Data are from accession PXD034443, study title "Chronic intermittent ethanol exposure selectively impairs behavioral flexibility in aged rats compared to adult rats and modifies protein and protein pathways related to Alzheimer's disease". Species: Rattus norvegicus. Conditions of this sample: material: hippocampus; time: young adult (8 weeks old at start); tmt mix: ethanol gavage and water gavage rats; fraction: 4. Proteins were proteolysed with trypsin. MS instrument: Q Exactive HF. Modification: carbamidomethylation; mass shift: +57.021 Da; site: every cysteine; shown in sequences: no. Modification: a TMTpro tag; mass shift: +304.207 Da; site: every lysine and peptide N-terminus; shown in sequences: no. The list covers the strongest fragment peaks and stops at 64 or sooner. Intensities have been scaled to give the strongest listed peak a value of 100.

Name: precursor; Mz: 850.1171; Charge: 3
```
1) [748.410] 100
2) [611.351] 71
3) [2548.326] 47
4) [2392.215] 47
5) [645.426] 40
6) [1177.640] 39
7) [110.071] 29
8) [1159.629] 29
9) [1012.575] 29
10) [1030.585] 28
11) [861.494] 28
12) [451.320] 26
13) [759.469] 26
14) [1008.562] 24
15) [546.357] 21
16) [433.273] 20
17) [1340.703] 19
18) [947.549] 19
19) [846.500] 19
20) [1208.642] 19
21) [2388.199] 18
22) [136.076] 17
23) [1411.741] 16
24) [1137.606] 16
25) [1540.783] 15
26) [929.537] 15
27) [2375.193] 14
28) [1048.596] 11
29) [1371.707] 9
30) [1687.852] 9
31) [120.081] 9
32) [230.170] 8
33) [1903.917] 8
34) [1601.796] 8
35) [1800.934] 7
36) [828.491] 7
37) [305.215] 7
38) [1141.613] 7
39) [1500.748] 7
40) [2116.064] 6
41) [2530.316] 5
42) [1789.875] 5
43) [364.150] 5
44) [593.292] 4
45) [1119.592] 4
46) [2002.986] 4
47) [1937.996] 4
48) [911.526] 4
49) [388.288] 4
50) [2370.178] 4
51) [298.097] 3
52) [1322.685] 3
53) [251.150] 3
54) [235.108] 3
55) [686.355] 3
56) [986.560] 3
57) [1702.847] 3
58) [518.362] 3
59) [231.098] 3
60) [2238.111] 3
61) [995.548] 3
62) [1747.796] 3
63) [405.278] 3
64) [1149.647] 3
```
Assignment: QLVNSTTEYAEFLHCK (prob. 0.99)
PTMs: only the fixed ones; Elemental formula: C101[13C]14H180N24[15N]4O34S; Calculated monoisotopic mass: 2547.3289 Da; Intensity explained: 84%; Protein: Dynamin-1 (Dnm1, P21575); Protein positions: 72-87; Species: Rattus norvegicus; Observed mass: 2547.329 Da; Peptide ends: one end was not made by the enzyme
Assignments: 110.071: imm(H); 120.081: imm(F); 136.076: imm(Y); 231.098: int(TE); 235.108: int(YA); 251.150: int(LH); 298.097: int(HC); 305.215: intact tag; 364.150: int(EYA); 405.278: a1; 433.273: b1; 451.320: y1; 518.362: a2; 546.357: b2; 611.351: y2; 645.426: b3; 686.355: y8++; 748.410: y3; 759.469: b4; 828.491: b5-H2O; 846.500: b5; 861.494: y4; 929.537: b6-H2O; 947.549: b6; 1008.562: y5; 1030.585: b7-H2O; 1048.596: b7; 1119.592: y6-H2O; 1137.606: y6; 1149.647: a8; 1159.629: b8-H2O; 1177.640: b8; 1208.642: y7; 1322.685: b9-H2O; 1340.703: b9; 1371.707: y8; 1411.741: b10; 1500.748: y9; 1540.783: b11; 1601.796: y10; 1687.852: b12; 1702.847: y11; 1789.875: y12; 1800.934: b13; 1903.917: y13; 1937.996: b14; 2002.986: y14; 2116.064: y15; 2548.326: p